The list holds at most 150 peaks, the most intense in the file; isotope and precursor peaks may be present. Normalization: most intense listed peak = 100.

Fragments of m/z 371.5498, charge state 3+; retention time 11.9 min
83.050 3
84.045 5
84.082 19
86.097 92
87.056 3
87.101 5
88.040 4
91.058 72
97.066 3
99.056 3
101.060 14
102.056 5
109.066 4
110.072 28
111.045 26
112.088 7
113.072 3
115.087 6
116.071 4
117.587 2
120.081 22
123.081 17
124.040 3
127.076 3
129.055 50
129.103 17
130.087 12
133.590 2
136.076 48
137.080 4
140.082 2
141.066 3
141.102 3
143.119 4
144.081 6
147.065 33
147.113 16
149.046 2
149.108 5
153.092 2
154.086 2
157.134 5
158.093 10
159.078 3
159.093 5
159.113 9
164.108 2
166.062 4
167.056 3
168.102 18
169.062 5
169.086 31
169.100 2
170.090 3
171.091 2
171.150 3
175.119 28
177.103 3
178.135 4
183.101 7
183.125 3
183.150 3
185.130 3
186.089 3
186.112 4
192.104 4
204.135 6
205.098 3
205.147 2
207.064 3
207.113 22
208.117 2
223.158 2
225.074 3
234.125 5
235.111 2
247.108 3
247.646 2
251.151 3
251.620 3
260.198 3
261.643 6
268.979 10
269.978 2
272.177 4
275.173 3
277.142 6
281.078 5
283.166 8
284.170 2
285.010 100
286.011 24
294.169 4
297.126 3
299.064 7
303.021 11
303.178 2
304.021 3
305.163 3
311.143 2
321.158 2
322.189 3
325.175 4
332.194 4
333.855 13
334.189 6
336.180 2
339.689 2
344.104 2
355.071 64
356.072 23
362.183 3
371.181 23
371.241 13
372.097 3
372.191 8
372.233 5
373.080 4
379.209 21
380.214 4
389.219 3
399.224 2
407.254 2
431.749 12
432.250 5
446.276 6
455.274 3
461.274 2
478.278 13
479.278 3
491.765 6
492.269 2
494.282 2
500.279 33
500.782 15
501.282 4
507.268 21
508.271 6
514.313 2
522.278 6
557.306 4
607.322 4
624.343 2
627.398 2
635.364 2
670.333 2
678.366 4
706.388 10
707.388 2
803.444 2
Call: LHRVEVGFR (prob. 0.99)
Modifications: none; Mass error: +2.3 ppm; Matched intensity: 27%; Protein: Protein HflK (hflK, A0A0K2GI56); Precursor neutral mass: 1111.628 Da
Assigned peaks:
* 84.045 = imm. E-H2O
* 86.097 = imm. L/I
* 87.101 = imm. L/I iso1
* 102.056 = imm. E
* 110.072 = imm. H
* 112.088 = imm. R-NH3
* 120.081 = imm. F
* 158.093 = y1-NH3+
* 175.119 = y1+
* 223.158 = a2+
* 251.151 = b2+
* 305.163 = y2-NH3+
* 322.189 = y2+
* 333.855 = y8+++
* 334.189 = y8+++ iso1
* 362.183 = y3-NH3+
* 379.209 = y3+
* 380.214 = y3+ iso1
* 407.254 = b3+
* 431.749 = y7++
* 432.250 = y7++ iso1
* 478.278 = y4+
* 479.278 = y4+ iso1
* 491.765 = y8-NH3++
* 492.269 = y8-NH3++ iso1
* 500.279 = y8++
* 500.782 = y8++ iso1
* 501.282 = y8++ iso2
* 522.278 = int(HRVE)
* 607.322 = y5+
* 635.364 = b5+
* 706.388 = y6+
* 707.388 = y6+ iso1

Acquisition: Origin (species): Nitrospira moscoviensis. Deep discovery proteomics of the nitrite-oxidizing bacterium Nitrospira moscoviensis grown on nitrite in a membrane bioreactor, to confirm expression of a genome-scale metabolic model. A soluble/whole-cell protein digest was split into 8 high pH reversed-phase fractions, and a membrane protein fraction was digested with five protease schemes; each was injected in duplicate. Protein cleavage by trypsin. Analysis was carried out on Q Exactive.